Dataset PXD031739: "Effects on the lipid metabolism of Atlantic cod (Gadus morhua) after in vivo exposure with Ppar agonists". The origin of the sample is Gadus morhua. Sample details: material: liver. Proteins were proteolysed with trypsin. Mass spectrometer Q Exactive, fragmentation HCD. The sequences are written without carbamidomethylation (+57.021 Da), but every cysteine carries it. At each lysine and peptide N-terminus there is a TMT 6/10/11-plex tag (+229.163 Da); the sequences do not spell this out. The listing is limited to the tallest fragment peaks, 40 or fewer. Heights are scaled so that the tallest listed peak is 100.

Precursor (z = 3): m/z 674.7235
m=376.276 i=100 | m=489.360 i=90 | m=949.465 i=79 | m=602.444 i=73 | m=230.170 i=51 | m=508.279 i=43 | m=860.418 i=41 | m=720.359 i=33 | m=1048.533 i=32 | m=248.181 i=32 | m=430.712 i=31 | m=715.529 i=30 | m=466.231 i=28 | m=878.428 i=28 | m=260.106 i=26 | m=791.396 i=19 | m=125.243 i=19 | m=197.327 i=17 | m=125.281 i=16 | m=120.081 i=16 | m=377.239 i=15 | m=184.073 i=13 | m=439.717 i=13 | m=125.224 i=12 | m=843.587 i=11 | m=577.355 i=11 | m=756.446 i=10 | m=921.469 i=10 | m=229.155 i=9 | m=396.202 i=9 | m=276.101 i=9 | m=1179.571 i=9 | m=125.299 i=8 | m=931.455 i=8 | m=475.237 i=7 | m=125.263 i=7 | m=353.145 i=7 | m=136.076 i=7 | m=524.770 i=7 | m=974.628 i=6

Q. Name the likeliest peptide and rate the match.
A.
1) FMPDASAVMQLLLK: high

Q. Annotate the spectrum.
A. 120.08 (Imm-F), 230.17 (cleaved tag), 260.11 (int. MQ), 376.28 (y1), 377.24 (b1), 489.36 (y2), 508.28 (b2), 602.44 (y3), 715.53 (y4), 720.36 (b4), 791.40 (b5), 843.59 (y5), 860.42 (b6-H2O), 878.43 (b6), 921.47 (a7), 931.46 (b7-H2O), 949.47 (b7), 974.63 (y6), 1048.53 (b8), 1179.57 (b9)